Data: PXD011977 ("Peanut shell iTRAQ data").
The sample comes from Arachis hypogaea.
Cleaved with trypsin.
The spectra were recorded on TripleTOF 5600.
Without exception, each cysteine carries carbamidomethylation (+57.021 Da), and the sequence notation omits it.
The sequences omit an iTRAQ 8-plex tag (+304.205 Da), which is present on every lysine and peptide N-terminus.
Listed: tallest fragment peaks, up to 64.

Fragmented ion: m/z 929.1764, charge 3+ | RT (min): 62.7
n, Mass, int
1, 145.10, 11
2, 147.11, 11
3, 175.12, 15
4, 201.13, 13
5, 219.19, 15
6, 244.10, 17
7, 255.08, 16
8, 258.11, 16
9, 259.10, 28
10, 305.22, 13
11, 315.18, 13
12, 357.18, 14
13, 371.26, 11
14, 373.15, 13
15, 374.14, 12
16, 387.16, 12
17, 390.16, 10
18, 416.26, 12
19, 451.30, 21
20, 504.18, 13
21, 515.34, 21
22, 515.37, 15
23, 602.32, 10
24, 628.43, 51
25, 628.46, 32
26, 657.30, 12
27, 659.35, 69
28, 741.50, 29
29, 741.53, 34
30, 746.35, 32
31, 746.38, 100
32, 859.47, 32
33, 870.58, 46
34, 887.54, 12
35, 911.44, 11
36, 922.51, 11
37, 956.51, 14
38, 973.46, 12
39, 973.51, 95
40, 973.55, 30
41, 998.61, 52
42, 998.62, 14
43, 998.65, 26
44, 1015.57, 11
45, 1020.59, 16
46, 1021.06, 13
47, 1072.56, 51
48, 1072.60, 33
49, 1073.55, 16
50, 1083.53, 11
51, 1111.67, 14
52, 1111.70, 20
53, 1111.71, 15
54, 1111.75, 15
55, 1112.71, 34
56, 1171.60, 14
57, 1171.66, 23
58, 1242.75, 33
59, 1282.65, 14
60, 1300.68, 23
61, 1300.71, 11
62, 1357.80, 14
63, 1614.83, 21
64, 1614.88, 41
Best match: PLLIEQLMDQEVVNLSGGELQR (confidence 99%)
Modified residues: only the fixed ones
Molecular formula: C114[13C]7H205N32[15N]O39S
Calculated mass: 2784.4998 Da
Explained intensity: 45%
Backbone bonds with an ion: 17 of 21
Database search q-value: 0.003
Source protein: ABC transporter E family member (Ahy_Scaffold1g107279, A0A444WV33)
Protein positions: 455-476
Species: Arachis hypogaea
Measured neutral mass: 2784.507 Da
Peak identities: 175.12: y1, 201.13: internal LS, 416.26: y3, 515.34: b2, 602.32: y5, 628.43: b3, 659.35: y6, 741.53: b4, 746.38: y7, 859.47: y8, 973.51: y9, 998.62: b6, 1072.56: y10, 1111.70: b7, 1171.66: y11, 1242.75: b8, 1300.68: y12, 1357.80: b9, 1614.88: b11